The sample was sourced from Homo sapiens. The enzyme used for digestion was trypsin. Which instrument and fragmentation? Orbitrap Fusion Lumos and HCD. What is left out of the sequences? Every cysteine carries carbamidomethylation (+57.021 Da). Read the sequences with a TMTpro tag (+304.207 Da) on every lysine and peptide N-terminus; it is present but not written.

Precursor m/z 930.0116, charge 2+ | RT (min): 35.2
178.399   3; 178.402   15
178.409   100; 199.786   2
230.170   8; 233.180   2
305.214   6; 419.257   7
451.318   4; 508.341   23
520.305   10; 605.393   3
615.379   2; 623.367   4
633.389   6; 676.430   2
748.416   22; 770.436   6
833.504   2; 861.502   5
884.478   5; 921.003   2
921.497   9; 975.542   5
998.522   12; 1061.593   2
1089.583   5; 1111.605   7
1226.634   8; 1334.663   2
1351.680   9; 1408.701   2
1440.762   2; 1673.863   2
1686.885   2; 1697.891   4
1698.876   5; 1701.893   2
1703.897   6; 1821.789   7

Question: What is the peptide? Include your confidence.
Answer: NTIDINNFDGK
Posterior probability: 99%

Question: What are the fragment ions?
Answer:
whole tag 305.21
b1 419.26
y1 451.32
y2 508.34
b2 520.31
a3 605.39
b3-H2O 615.38
y3 623.37
b3 633.39
b4 748.42
y4 770.44
a5 833.50
b5 861.50
y5 884.48
parent-H2O(2+) 921.00
parent-NH3(2+) 921.50
b6 975.54
y6 998.52
a7 1061.59
b7 1089.58
y7 1111.61
y8 1226.63
b9-NH3 1334.66
b9 1351.68
b10 1408.70
y10 1440.76

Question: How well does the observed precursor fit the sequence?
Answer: The mass error is +0.3 ppm, as the calculated m/z is 930.0114.

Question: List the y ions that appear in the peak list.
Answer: y1, y2, y3, y4, y5, y6, y7, y8 and y10.

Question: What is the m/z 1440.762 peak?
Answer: m/z 1440.762 is identified as y10, representing the last 10 residues (TIDINNFDGK), charge 1+.

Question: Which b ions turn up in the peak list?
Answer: b1, b2, b3, b4, b5, b6, b7, b9 and b10.